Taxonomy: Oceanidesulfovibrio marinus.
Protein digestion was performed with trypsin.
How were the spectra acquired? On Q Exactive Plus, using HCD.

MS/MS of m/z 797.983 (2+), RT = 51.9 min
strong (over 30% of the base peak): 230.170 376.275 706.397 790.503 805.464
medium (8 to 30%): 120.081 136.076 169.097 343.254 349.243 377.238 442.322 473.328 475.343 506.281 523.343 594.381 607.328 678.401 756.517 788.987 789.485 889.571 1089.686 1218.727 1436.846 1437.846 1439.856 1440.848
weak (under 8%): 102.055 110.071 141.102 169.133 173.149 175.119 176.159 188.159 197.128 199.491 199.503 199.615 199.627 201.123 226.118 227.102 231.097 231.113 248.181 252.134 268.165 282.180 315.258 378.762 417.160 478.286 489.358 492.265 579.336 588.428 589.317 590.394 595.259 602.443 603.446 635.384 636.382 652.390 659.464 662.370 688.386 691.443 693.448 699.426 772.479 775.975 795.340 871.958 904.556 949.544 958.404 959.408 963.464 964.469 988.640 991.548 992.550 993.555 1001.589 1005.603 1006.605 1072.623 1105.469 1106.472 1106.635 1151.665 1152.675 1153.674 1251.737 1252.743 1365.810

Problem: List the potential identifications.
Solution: [+229.1629]-FETVVPVAFK[+229.1629]
Est. probability: 99%

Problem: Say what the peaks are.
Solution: {"immonium E": 102.055, "immonium F": 120.081, "int. VP-28": 169.133, "int. VP": 197.128, "int. TV": 201.123, "whole tag": 230.170, "int. ET": 231.097, "int. PVA": 268.165, "a1": 349.243, "y1": 376.275, "b1": 377.238, "a2": 478.286, "b2": 506.281, "y2": 523.343, "a3": 579.336, "b3-18": 589.317, "y3": 594.381, "b3": 607.328, "a4": 678.401, "b4-18": 688.386, "y4": 693.448, "b4": 706.397, "y5": 790.503, "b5": 805.464, "y6": 889.571, "y7": 988.640, "b7": 1001.589, "b8": 1072.623, "y8": 1089.686, "y9": 1218.727}
Further peaks fit a co-eluting peptide: [+229.1629]-TDM[+15.9949]SDYFTEADIPALVK[+229.1629], 3+, precursor 797.41. Ions: y2 475.343, y3 588.428, y4 659.464, y5 756.517, b5 795.340, b6 958.404, b7 1105.469